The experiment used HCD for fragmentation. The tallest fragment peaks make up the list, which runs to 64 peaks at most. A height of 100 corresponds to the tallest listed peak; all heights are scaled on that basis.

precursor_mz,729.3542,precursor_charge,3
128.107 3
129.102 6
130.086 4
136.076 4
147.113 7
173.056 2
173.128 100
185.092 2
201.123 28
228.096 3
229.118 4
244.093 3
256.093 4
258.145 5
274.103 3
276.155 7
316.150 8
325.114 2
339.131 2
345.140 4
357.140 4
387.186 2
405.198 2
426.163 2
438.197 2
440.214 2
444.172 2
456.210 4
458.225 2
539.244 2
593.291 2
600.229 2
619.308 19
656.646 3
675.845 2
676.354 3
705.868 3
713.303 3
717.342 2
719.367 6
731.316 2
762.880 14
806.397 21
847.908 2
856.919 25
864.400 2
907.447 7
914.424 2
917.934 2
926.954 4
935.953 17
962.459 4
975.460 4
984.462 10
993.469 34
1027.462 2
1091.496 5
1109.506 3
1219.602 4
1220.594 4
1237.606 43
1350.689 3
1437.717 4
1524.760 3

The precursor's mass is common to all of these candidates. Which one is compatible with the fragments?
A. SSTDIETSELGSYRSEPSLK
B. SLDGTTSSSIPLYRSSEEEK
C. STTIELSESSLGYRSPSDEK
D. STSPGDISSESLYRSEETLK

B.

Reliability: 99%
Annotated peaks: 147.11 [y1]; 276.16 [y2]; 405.20 [y3]; 864.40 [y7]; 1027.46 [y8]; 1237.61 [y10]; 619.31 [y10(2+)]; 1350.69 [y11]; 675.85 [y11(2+)]; 1437.72 [y12]; 719.37 [y12(2+)]; 1524.76 [y13]; 762.88 [y13(2+)]; 806.40 [y14(2+)]; 856.92 [y15(2+)]; 907.45 [y16(2+)]; 935.95 [y17(2+)]; 993.47 [y18(2+)]; 201.12 [b2]; 316.15 [b3]; 129.10 [y1-H2O]; 130.09 [y1-NH3]; 258.15 [y2-H2O]; 387.19 [y3-H2O]; 1219.60 [y10-H2O]; 847.91 [y15-H2O(2+)]; 926.95 [y17-H2O(2+)]; 984.46 [y18-H2O(2+)]; 456.21 [b5-H2O]; 731.32 [b8-H2O]; 173.13 [a2]; 173.06 [DG internal]; 229.12 [LD internal]; 256.09 [DGT-H2O internal]; 274.10 [DGT internal]; 136.08 [immonium Y]